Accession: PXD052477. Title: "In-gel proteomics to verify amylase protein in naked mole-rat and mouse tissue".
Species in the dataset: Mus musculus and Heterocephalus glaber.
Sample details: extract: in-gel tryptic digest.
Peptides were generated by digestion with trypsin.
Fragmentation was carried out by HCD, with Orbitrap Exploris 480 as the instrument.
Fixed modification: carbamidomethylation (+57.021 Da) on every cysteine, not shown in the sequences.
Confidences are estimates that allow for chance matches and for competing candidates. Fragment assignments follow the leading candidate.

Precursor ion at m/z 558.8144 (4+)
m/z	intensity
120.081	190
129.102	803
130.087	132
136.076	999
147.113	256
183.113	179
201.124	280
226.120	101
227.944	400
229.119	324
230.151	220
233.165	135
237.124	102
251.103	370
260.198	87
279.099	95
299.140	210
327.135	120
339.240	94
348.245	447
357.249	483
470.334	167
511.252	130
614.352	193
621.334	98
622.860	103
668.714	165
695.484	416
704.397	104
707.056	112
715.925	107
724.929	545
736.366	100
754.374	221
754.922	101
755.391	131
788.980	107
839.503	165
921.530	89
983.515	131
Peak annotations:
mz,ion
147.113,y1+
260.198,y2+
357.249,y3+
470.334,y4+
695.484,y6+
348.245,y6++
724.929,y13++
788.980,y14++
839.503,y15++
614.352,y16+++
668.714,y17+++
707.056,y18+++
229.119,b2+
129.102,y1-H2O+
130.087,y1-NH3+
339.240,y3-H2O+
715.925,y13-H2O++
201.124,a2+
226.120,internal-PQ
230.151,internal-TK
251.103,internal-DY-CO
279.099,internal-DY
299.140,internal-YY-CO
327.135,internal-YY
511.252,internal-PQGLD
136.076,Y immonium
Match: LDYYTKPQGLDKDPKLPLK
Confidence: 99%
Elemental formula: C104H166N24O30
Monoisotopic mass: 2231.2202 Da
Matched intensity: 77%
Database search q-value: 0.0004
Source protein: Ankyrin repeat and MYND domain-containing protein 2 (ANKMY2, A0A0P6JB52)
Measured neutral mass: 2231.228 Da
Residues the ladder does not order: P7-D13, P14-K15